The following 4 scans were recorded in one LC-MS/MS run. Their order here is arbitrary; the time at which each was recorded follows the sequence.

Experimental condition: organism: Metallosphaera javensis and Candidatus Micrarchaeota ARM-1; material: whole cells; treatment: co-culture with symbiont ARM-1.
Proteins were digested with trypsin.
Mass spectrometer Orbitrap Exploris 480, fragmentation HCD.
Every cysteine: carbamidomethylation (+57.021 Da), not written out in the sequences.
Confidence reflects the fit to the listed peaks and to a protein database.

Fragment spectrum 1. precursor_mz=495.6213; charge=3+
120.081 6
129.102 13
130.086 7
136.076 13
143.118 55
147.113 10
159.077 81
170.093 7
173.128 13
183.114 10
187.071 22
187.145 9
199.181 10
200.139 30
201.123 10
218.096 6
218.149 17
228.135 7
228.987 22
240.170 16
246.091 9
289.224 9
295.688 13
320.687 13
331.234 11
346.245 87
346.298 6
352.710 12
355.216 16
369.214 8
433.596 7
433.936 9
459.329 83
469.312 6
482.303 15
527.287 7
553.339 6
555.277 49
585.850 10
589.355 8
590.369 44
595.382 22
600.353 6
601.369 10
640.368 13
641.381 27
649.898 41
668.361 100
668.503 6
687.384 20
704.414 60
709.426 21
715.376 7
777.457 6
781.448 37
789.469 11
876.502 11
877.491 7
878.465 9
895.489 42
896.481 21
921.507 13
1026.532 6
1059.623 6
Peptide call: DAPK(me)ELLNMIGK(me)K
Chance of being right: 0.85
Assigned peaks: 129.102 is y1-H2O | 130.086 is y1-NH3 | 147.113 is y1 | 159.077 is a2 | 187.071 is b2 | 200.139 is int. GK(me) | 218.096 is int. NM-CO | 228.135 is int. LN | 240.170 is int. PK(me) | 246.091 is int. NM | 289.224 is y2 | 295.688 is y5^2 | 346.245 is y3 | 352.710 is y6^2 | 369.214 is int. PK(me)E | 459.329 is y4 | 555.277 is b5 | 590.369 is y5 | 595.382 is int. PK(me)ELL | 601.369 is y10^2 | 640.368 is a6 | 641.381 is y11-NH3^2 | 649.898 is y11^2 | 668.361 is b6 | 687.384 is y6-NH3 | 704.414 is y6 | 709.426 is int. PK(me)ELLN | 781.448 is b7 | 878.465 is b8-NH3 | 895.489 is b8 | 1026.532 is b9 | 1059.623 is y9
RT (min): 43.3

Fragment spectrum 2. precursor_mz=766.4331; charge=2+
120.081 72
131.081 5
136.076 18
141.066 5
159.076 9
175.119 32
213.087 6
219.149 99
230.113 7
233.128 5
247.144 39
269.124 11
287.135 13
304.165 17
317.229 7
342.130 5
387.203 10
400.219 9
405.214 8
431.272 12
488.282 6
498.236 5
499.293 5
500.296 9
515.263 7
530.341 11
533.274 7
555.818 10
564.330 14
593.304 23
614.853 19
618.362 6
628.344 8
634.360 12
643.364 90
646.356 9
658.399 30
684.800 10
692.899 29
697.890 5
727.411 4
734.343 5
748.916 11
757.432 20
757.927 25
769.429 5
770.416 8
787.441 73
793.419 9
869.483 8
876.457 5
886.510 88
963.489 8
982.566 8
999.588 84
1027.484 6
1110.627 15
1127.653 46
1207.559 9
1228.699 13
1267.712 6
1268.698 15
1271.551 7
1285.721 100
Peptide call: FVGTQLVEQVNK(me)R
Chance of being right: 0.90
Assigned peaks: 120.081 is imm F | 131.081 is int. GT-CO | 141.066 is int. GT-H2O | 159.076 is int. GT | 175.119 is y1 | 219.149 is a2 | 230.113 is int. TQ | 247.144 is b2 | 269.124 is int. GTQ-H2O | 287.135 is int. GTQ | 304.165 is b3 | 317.229 is y2 | 387.203 is b4-H2O | 400.219 is int. GTQL | 405.214 is b4 | 431.272 is y3 | 500.296 is y8^2 | 515.263 is b5-H2O | 530.341 is y4 | 533.274 is b5 | 555.818 is y9-NH3^2 | 564.330 is y9^2 | 614.853 is y10^2 | 618.362 is a6 | 628.344 is b6-H2O | 634.360 is y11-H2O^2 | 643.364 is y11^2 | 646.356 is b6 | 658.399 is y5 | 692.899 is y12^2 | 727.411 is b7-H2O | 757.432 is parent-H2O^2 | 757.927 is parent-H2O^2 M+1 | 769.429 is y6-H2O | 770.416 is y6-NH3 | 787.441 is y6 | 869.483 is y7-NH3 | 886.510 is y7 | 982.566 is y8-NH3 | 999.588 is y8 | 1110.627 is y9-NH3 | 1127.653 is y9 | 1228.699 is y10 | 1267.712 is y11-H2O | 1268.698 is y11-NH3 | 1285.721 is y11
RT (min): 38.2

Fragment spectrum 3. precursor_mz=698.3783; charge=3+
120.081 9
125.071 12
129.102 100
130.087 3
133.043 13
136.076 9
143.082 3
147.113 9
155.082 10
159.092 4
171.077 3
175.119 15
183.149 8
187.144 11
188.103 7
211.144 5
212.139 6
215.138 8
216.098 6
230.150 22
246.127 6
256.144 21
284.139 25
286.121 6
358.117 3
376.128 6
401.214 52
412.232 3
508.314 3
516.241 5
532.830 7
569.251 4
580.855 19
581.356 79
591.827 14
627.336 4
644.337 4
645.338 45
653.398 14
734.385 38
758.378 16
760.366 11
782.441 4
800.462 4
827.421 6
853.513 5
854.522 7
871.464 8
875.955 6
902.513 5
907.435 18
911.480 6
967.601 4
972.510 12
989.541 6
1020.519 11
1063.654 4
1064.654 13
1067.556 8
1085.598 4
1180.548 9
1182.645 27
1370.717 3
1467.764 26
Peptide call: ITKPWPGMPLTINKDPER
Chance of being right: 0.99
Assigned peaks: 159.092 is imm W | 175.119 is y1 | 187.144 is a2 | 215.138 is b2 | 286.121 is int. PGM | 401.214 is y3 | 412.232 is int. KPW | 516.241 is y4 | 569.251 is int. PWPGM | 591.827 is y10^2 | 644.337 is y5 | 734.385 is y13^2 | 758.378 is y6 | 827.421 is y14^2 | 871.464 is y7 | 875.955 is y15^2 | 911.480 is b8 | 972.510 is y8 | 1085.598 is y9 | 1182.645 is y10 | 1370.717 is y12 | 1467.764 is y13
RT (min): 57.9

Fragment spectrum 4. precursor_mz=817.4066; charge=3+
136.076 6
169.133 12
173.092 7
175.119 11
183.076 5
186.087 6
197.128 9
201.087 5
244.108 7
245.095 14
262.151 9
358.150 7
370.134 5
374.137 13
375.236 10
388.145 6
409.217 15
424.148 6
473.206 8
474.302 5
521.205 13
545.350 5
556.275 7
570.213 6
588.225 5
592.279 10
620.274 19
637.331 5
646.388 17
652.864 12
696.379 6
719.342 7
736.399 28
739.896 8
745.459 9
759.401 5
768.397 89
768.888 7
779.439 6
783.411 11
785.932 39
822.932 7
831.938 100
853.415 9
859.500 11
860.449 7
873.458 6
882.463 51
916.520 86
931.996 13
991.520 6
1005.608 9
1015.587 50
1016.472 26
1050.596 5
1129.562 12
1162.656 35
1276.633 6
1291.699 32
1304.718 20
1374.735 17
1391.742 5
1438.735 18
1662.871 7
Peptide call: EASDGQVTPSSSPSDLLK(me)LDFSR
Chance of being right: 0.85
Assigned peaks: 173.092 is a2 | 175.119 is y1 | 183.076 is b2-H2O | 201.087 is b2 | 262.151 is y2 | 388.145 is int. SDGQ | 409.217 is y3 | 570.213 is b6-H2O | 588.225 is b6 | 637.331 is y5 | 652.864 is y11^2 | 696.379 is y12^2 | 739.896 is y13^2 | 779.439 is y6 | 783.411 is y14^2 | 822.932 is y15-H2O^2 | 831.938 is y15^2 | 873.458 is y16-H2O^2 | 882.463 is y16^2 | 931.996 is y17^2 | 1005.608 is y8 | 1304.718 is y11 | 1374.735 is y12-NH3 | 1391.742 is y12 | 1662.871 is y15
RT (min): 61.5